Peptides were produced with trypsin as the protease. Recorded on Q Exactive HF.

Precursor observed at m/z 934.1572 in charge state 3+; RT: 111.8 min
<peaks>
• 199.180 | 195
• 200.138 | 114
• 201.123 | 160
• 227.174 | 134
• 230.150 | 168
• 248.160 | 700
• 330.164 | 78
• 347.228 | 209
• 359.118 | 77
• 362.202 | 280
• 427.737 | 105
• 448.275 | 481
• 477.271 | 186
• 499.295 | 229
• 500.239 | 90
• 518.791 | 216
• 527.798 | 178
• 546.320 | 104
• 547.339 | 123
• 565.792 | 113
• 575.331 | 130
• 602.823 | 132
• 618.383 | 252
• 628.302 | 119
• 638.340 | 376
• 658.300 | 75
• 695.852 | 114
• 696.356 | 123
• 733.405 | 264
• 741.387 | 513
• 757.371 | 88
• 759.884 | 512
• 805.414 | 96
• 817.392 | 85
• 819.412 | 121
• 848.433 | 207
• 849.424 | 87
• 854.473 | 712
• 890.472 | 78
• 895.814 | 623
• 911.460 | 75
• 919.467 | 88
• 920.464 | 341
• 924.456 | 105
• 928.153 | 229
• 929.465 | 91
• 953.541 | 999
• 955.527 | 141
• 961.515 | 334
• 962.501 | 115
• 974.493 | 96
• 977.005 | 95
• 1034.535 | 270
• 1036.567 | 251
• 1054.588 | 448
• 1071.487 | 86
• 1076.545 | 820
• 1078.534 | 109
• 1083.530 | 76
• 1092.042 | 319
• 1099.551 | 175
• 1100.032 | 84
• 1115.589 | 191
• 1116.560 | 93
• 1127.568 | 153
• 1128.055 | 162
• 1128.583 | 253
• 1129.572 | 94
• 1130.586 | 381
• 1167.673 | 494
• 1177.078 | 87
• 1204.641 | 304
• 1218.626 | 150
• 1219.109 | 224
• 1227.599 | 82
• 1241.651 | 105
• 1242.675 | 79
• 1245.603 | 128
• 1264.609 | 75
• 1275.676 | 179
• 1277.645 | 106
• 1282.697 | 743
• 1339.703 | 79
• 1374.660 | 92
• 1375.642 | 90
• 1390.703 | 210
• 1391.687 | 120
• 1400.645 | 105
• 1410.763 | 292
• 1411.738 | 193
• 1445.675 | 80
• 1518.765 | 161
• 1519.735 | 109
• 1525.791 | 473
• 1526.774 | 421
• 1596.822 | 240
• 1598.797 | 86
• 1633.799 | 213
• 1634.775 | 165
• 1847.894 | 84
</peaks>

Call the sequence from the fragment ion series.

The uncharged mass of the precursor at m/z 934.1572 (3+) is 2799.450 Da.

y ladder, read from the C-terminal end, beginning with water plus a proton (19.018):
y2 248.160: +229.142 = possibly K + T
y3 347.228: +99.068 = V
y4 448.275: +101.047 = T
y5 547.339: +99.064 = V
y6 618.383: +71.044 = A
y7 733.405: +115.022 = D
y8 848.433: +115.028 = D
y9 961.515: +113.082 = L/I
y10 1076.545: +115.030 = D
y11 1204.641: +128.096 = K
y12 1275.676: +71.035 = A
y13 1390.703: +115.027 = D
y? 1518.765: +128.062 = possibly Q, or A + G
y? 1633.799: +115.034 = D
Delta mass, final y ion to intact peptide (MH+): 1166.66 = a stretch of undetermined residues

Stepping through the b ions from the N-terminus, beginning from a proton (1.007):
b? 500.239: +499.232 = a stretch of undetermined residues
b? 628.302: +128.063 = Q
b? 741.387: +113.085 = L/I
b? 854.473: +113.086 = L/I
b? 953.541: +99.068 = V
b? 1054.588: +101.047 = T
b? 1167.673: +113.085 = L/I
b? 1282.697: +115.024 = D
b? 1339.703: +57.006 = G
b? 1596.822: +257.119 = possibly A + W, or E + K, or E + Q

b 1339.703 plus y 1390.703 differs from the neutral mass plus two protons by 71.06 = A

Partial sequence: <499.232>QLLVTLDGADAKDLDDAVTV<229.142>. Mass does not tell L from I, so L stands for either.

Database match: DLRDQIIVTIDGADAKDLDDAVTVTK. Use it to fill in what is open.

- DLRD: calculated 499.239, observed 499.232
- TK: calculated 229.143, observed 229.142
The peptide's calculated mass is 2799.450 Da.

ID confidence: confident, 99%
Peak labels: internal-II-CO = 199.18, internal-AK = 200.14, a_2 = 201.12, internal-II = 227.17, y_2-H2O = 230.15, y_2 = 248.16, internal-TID = 330.16, y_3 = 347.23, internal-DGAD = 359.12, b_7²⁺ = 427.74, y_4 = 448.28, b_8²⁺ = 477.27, b_4 = 500.24, b_9-H2O²⁺ = 518.79, b_9²⁺ = 527.80, y_5 = 547.34, b_10-H2O²⁺ = 575.33, y_11²⁺ = 602.82, y_6 = 618.38, b_5 = 628.30, y_12²⁺ = 638.34, y_13²⁺ = 695.85, y_13²⁺ isotope = 696.36, y_7 = 733.41, b_6 = 741.39, y_15²⁺ = 759.88, y_16²⁺ = 817.39, y_8 = 848.43, b_7 = 854.47, y_25³⁺ = 895.81, b_17-H2O²⁺ = 911.46, b_17²⁺ = 920.46, y_18²⁺ = 924.46, parent-H2O³⁺ = 928.15, b_8 = 953.54, y_9 = 961.52, b_18²⁺ = 977.01, b_19²⁺ = 1034.54, b_9-H2O = 1036.57, b_9 = 1054.59, y_10 = 1076.55, b_20-NH3²⁺ = 1083.53, b_20²⁺ = 1092.04, b_21²⁺ = 1127.57, b_10 = 1167.67, b_22²⁺ = 1177.08, y_11 = 1204.64, b_23-H2O²⁺ = 1218.63, b_23-NH3²⁺ = 1219.11, b_23²⁺ = 1227.60, y_12 = 1275.68, b_11 = 1282.70, b_12 = 1339.70, y_13 = 1390.70, b_13 = 1410.76, y_15 = 1518.77, b_14 = 1525.79, b_15 = 1596.82, y_16 = 1633.80, y_18 = 1847.89